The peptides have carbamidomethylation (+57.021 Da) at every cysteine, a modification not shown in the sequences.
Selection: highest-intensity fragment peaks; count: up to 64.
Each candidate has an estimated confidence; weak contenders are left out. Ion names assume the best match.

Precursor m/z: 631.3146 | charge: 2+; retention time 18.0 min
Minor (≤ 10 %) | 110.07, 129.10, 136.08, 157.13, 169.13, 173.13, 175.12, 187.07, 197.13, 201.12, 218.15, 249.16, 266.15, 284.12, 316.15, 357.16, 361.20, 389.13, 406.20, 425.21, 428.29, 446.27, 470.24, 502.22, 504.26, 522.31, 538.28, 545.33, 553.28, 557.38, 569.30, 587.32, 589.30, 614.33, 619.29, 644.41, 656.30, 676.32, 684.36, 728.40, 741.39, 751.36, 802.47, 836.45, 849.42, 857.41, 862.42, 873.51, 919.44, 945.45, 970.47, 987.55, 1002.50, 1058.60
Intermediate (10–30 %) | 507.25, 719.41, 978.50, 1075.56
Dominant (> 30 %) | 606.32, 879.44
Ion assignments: 175.12 is y1; 406.20 is y4; 507.25 is y5; 606.32 is y6; 719.41 is y7; 879.44 is y8; 978.50 is y9; 1075.56 is y10; 538.28 is y10^2+; 187.07 is b2; 284.12 is b3; 656.30 is b6; 589.30 is y6-NH3; 169.13 is int(PV-CO); 173.13 is int(VT-CO); 197.13 is int(PV); 201.12 is int(VT); 357.16 is int(PVC); 470.24 is int(PVCI)
Shortlist: {"DAPVCIVTGSSR": 0.99}
Calculated monoisotopic mass: 1260.6132 Da; Share of listed intensity explained: 67%; Backbone bonds with an ion: 8 of 11; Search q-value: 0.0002; Order not fixed by the main ion series: D1-A2, G9-S11

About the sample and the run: The sample was sourced from Polytomella sp. SAG 198.80. Conditions of this sample: strain: SAG 198.80; material: cells; medium: HBP medium with butyrate (1 gC/L); time: exponential growth phase. Peptides were generated by digestion with trypsin. The instrument in this experiment was Q Exactive HF.